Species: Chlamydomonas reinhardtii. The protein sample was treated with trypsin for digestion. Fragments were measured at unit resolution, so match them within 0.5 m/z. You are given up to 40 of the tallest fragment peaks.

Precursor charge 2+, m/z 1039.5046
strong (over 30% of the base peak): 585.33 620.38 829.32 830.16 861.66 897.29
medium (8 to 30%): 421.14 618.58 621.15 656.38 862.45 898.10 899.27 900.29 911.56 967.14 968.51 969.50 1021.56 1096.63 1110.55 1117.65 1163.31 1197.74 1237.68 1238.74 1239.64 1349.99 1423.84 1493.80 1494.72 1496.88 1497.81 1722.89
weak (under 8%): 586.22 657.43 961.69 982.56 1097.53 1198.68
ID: GVEAPGAGGGGATGAGPSAAPAGGQR
Certainty: probable
Elemental formula: C84H136N30O32
Explained intensity: 45%
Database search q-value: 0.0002
Order not shown by the fragments: G1-V2, P5-A7, G8-A12, G14-A15, P17-A19, P21-R26
Explained peaks:
585.33	y6
656.38	y7
911.56	y10
968.51	y11
1096.63	y13
1197.74	y14
1496.88	y19
861.66	y22 2+
897.29	y23 2+
961.69	y24 2+
982.56	b13
1110.55	b15
1493.80	b20
1021.56	b14-H2O or y12-H2O
586.22	y6 M+1
969.50	y11 M+1
1097.53	y13 M+1
1198.68	y14 M+1
1494.72	b20 M+1
1497.81	y19 M+1